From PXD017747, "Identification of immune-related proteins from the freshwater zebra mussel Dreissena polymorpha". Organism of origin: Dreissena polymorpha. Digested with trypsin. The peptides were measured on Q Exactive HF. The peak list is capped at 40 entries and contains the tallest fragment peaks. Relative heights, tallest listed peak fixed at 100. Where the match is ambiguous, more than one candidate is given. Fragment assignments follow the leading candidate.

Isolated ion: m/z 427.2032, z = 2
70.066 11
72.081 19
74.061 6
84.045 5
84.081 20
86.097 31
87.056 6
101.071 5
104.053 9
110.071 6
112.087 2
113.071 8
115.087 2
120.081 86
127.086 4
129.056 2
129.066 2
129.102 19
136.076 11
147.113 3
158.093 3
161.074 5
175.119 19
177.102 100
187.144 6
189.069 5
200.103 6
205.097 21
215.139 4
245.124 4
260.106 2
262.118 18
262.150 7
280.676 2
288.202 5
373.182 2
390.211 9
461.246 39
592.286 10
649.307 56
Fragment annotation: 175.119 y1 | 262.150 y2 | 390.211 y3 | 461.246 y4 | 592.286 y5 | 649.307 y6 | 205.097 b2 | 262.118 b3 | 158.093 y1-NH3 | 245.124 y2-NH3 | 373.182 y3-NH3 | 177.102 a2 | 161.074 internal GM-CO | 189.069 internal GM | 200.103 internal AQ | 260.106 internal GMA | 84.045 Imm-Q-NH3 | 101.071 Imm-Q | 104.053 Imm-M | 112.087 Imm-R-NH3 | 120.081 Imm-F
Leading candidate: GFGMAQSR
Certainty: secure
Close rivals: none
Formula: C35H56N12O11S | Calculated monoisotopic mass: 852.3912 Da | Share of listed intensity explained: 71% | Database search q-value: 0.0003 | Order taken from the database: G1-F2